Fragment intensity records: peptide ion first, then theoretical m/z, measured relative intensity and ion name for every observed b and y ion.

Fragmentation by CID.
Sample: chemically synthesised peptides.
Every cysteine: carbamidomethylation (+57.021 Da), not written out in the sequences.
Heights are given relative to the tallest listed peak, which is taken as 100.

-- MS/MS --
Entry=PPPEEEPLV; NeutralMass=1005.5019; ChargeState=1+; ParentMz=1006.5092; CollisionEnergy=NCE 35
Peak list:
[328.223,3%] y3;
[421.208,22%] b4;
[457.266,6%] y4;
[550.251,30%] b5;
[679.293,94%] b6;
[776.346,6%] b7;
[812.404,36%] y7;
[889.430,39%] b8;
[909.456,100%] y8

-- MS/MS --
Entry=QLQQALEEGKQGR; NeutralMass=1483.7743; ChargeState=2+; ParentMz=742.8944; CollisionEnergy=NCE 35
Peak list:
[360.199,38%] y3;
[370.208,12%] b3;
[545.315,75%] y5;
[622.323,25%] y11(2+);
[674.358,75%] y6;
[678.865,25%] y12(2+);
[803.401,100%] y7;
[916.485,100%] y8;
[987.522,75%] y9;
[1115.580,38%] y10;
[1243.639,25%] y11

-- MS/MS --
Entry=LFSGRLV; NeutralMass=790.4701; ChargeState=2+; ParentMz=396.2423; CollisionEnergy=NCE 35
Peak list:
[261.160,27%] b2;
[337.703,2%] b6(2+);
[339.700,1%] y6(2+);
[348.192,2%] b3;
[387.271,100%] y3;
[444.293,3%] y4;
[531.325,62%] y5;
[674.398,2%] b6;
[678.393,3%] y6

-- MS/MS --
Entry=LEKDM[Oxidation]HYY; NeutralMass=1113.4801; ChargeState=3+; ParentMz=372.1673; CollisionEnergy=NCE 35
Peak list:
[182.081,9%] y1;
[243.134,6%] b2;
[315.123,2%] y4(2+);
[317.149,2%] b5(2+);
[345.145,13%] y2;
[385.679,10%] b6(2+);
[436.684,21%] y6(2+);
[467.210,13%] b7(2+);
[501.205,100%] y7(2+);
[629.239,2%] y4;
[744.266,2%] y5;
[770.350,1%] b6